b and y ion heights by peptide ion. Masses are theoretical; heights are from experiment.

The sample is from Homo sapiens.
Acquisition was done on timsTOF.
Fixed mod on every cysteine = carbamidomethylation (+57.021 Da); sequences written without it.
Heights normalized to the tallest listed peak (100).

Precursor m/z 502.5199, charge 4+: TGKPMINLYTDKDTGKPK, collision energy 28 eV
244.166	30	y2
265.668	22	y5²⁺
287.171	14	b3
314.678	17	b6²⁺
371.699	41	b7²⁺
372.261	13	y3
384.224	12	b4
387.229	20	y7²⁺
428.241	18	b8²⁺
429.282	19	y4
444.743	16	y8²⁺
495.267	53	y9²⁺
515.265	51	b5
530.330	22	y5
560.297	9	b10²⁺
576.798	100	y10²⁺
628.349	47	b6
633.340	41	y11²⁺
645.357	39	y6
681.858	14	b12²⁺
690.362	93	y12²⁺
739.371	9	b13²⁺
742.392	83	b7
746.904	18	y13²⁺
773.452	32	y7
812.424	17	y14²⁺
855.476	23	b8
860.951	11	y15²⁺
888.479	15	y8
989.526	8	y9
1152.589	9	y10
1265.674	18	y11
1379.717	11	y12

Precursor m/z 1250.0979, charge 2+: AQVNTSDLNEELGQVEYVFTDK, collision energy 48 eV
363.187	100	y3
510.256	85	y4
716.321	83	b7
901.430	42	y7
943.448	94	b9
1185.579	43	y10
1427.705	40	y12

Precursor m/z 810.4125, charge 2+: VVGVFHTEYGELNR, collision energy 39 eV
402.246	63	y3
588.310	47	y5
639.361	86	b6
740.409	86	b7
880.416	100	y7
981.464	64	y8
1118.522	81	y9

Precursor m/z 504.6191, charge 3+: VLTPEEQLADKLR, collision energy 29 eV
288.203	100	y2
314.207	27	b3
416.298	67	y3
422.256	55	y7²⁺
486.777	49	y8²⁺
531.325	22	y4
551.299	38	y9²⁺
599.825	87	y10²⁺
602.362	37	y5
612.827	46	b11²⁺
650.349	74	y11²⁺
669.345	37	b6
706.891	24	y12²⁺
715.446	32	y6
843.505	19	y7
972.547	21	y8
1101.590	18	y9
1198.643	20	y10

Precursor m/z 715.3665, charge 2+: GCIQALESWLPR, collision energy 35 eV
218.059	58	b2
272.172	48	y2
331.143	47	b3
385.256	84	y3
530.239	63	b5
571.335	52	y4
643.323	45	b6
658.367	77	y5
772.366	68	b7
787.410	69	y6
900.494	52	y7
971.531	100	y8
1045.477	86	b9
1099.589	52	y9
1158.561	23	b10
1212.674	36	y10

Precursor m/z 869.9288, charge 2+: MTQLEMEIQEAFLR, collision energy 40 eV
288.203	27	y2
361.154	73	b3
435.271	27	y3
474.238	28	b4
506.309	71	y4
603.281	45	b5
635.351	99	y5
734.321	21	b6
763.410	82	y6
863.364	22	b7
876.494	37	y7
976.448	54	b8
1005.536	11	y8
1104.506	33	b9
1136.577	30	y9
1233.549	16	b10
1265.620	100	y10
1304.586	25	b11
1378.703	49	y11
1506.762	19	y12

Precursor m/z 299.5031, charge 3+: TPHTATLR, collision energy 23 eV
288.203	57	y2
336.167	59	b3
349.701	100	y6²⁺
389.251	81	y3
437.214	49	b4
460.288	70	y4
508.251	34	b5
561.336	33	y5
698.394	61	y6